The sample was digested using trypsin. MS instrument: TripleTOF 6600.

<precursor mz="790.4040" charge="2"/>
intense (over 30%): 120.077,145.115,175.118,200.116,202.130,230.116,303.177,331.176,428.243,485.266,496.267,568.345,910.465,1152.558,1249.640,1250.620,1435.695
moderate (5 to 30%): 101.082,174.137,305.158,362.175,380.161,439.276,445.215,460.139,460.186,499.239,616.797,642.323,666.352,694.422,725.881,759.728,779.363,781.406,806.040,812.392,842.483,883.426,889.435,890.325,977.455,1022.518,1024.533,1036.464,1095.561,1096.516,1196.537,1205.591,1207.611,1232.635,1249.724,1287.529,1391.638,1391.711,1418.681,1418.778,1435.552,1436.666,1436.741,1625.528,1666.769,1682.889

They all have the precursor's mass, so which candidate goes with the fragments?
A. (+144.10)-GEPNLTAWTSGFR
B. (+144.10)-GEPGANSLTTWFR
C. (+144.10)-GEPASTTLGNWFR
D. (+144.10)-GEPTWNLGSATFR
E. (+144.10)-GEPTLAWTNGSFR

The peptide is (+144.10)-GEPGANSLTTWFR (B). Matched b and y ions by option: 6 for A, 10 for B, 6 for C, 6 for D and 6 for E.

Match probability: 0.99
Assignments: 1249.640: y11, 202.130: b1, 175.118: y1, 303.177: a2, 331.176: b2, 910.465: y7, 428.243: b3, 1152.558: y10, 485.266: b4, 174.137: a1, 305.158: y2-NH3, 781.406: p-H2O^2+, 616.797: y11-NH3^2+, 1024.533: y8, 1095.561: y9, 1232.635: y11-NH3